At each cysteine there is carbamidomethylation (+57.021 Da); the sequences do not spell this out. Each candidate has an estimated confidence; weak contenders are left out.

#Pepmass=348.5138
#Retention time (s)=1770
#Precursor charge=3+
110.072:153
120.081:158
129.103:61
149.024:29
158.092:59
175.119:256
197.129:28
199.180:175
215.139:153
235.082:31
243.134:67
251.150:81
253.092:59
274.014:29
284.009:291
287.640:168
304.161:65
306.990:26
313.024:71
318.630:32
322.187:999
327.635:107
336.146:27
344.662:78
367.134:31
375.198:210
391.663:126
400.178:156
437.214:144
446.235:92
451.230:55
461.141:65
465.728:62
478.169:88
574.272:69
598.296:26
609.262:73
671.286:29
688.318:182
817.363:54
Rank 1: ILENHDFR
How sure: high
Formula: C46H70N14O14
Monoisotopic mass: 1042.5196 Da
Precursor mass error: -0.0 ppm
Share of listed intensity explained: 67%
Cleavages seen: 7 of 7
Taxon: Homo sapiens
Measured neutral mass: 1042.520 Da
Ions assigned: 322.19 [y2] | 175.12 [y1] | 688.32 [y5] | 199.18 [a2] | 287.64 [y4 2+] | 120.08 [imm F] | 400.18 [y6-H2O 2+] | 215.14 [internal-LE-CO] | 110.07 [imm H] | 437.21 [y3] | 344.66 [y5 2+] | 574.27 [y4] | 243.13 [internal-LE] | 304.16 [b5 2+] | 465.73 [y7 2+] | 253.09 [internal-HD] | 158.09 [y1-NH3] | 817.36 [y6] | 367.13 [internal-NHD] | 671.29 [y5-NH3] | 336.15 [y5-NH3 2+]

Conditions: Source organism: Homo sapiens. The peptide ions were fragmented by HCD.